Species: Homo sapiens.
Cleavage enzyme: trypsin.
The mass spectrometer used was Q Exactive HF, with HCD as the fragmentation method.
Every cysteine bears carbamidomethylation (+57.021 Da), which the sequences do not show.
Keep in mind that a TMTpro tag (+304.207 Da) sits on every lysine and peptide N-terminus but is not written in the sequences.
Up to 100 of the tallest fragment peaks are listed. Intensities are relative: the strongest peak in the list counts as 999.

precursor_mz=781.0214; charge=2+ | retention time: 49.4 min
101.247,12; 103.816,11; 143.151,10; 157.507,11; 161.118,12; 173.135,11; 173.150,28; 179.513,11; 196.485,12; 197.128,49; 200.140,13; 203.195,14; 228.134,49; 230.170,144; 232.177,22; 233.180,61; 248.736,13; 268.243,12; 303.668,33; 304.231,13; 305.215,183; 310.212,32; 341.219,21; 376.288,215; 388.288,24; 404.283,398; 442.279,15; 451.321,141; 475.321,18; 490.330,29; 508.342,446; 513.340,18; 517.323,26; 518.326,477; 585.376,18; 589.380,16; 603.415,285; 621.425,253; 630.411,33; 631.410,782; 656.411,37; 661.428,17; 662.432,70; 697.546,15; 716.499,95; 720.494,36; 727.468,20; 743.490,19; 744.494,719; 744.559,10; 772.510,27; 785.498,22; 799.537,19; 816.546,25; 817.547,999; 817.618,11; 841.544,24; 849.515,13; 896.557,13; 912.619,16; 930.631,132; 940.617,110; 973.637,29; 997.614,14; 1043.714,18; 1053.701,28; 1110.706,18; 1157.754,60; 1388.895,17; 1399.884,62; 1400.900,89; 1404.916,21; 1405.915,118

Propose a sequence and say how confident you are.
VNIIPVIGK
Conf.: secure, 99%
Close rivals: none

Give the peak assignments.
ion	m/z
internal PV	197.128
internal NI-CO	200.140
internal NI	228.134
whole tag	305.215
internal IPV	310.212
internal NII	341.219
a1	376.288
b1	404.283
y1	451.321
a2	490.330
y2	508.342
b2	518.326
a3	603.415
y3	621.425
b3	631.410
a4	716.499
y4	720.494
b4-NH3	727.468
b4	744.494
parent-NH3++	772.510
y5	817.547
b5	841.544
a6	912.619
y6	930.631
b6	940.617
y7	1043.714
b7	1053.701
y8	1157.754

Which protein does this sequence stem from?
Septin-1 (SEPTIN1, Q8WYJ6), residues 168 to 176.

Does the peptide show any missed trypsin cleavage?
Missed cleavages: none.

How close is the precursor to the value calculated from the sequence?
Error +1.4 ppm vs. calculated m/z 781.0203.